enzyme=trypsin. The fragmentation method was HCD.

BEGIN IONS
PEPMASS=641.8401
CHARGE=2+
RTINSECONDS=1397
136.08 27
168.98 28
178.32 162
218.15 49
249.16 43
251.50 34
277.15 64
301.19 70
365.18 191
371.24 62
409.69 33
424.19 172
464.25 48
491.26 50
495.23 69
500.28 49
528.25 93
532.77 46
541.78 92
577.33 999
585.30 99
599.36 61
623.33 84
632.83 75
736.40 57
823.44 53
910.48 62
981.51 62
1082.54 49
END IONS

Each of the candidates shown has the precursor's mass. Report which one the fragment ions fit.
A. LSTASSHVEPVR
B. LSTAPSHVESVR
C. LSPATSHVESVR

A, peptide LSTASSHVEPVR. The number of matched b and y ions is 11 for A, 6 for B and 3 for C.

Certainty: 99%
Marked peaks: 371.24 [y3] | 491.26 [y9 2+] | 500.28 [y4] | 532.77 [y10-H2O 2+] | 541.78 [y10 2+] | 585.30 [y11 2+] | 599.36 [y5] | 632.83 [precursor-H2O 2+] | 736.40 [y6] | 823.44 [y7] | 910.48 [y8] | 981.51 [y9] | 1082.54 [y10]